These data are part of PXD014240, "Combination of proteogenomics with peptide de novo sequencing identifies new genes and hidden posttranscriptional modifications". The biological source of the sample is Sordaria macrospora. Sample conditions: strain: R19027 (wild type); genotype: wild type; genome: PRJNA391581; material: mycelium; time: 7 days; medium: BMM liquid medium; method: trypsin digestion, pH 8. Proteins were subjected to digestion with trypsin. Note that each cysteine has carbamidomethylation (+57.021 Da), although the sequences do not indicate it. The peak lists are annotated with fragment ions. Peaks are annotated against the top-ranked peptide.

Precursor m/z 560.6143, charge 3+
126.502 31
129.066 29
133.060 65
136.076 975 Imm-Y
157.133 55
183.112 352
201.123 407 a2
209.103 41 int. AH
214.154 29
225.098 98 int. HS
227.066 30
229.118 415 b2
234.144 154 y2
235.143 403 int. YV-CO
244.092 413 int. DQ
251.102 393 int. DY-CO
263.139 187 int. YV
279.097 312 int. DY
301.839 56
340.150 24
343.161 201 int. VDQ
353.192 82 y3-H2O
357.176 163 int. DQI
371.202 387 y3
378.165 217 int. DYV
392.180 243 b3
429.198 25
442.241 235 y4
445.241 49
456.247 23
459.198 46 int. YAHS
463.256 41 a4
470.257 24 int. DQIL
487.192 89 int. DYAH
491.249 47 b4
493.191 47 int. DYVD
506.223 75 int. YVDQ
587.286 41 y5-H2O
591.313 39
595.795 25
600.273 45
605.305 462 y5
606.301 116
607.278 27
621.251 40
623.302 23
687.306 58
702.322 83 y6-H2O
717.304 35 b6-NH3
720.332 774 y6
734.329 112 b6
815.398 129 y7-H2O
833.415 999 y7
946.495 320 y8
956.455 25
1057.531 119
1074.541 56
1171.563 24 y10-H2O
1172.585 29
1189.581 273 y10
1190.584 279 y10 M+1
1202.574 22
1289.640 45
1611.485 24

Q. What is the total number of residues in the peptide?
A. The peptide has 14 residues.

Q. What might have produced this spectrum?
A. LDYVDQILDYAHSK, secure, 99%

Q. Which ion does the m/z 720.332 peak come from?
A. Identity of m/z 720.332: y6 - the last 6 residues (DYAHSK), charge 1+.

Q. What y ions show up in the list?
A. y2, y3, y4, y5, y6, y7, y8 and y10.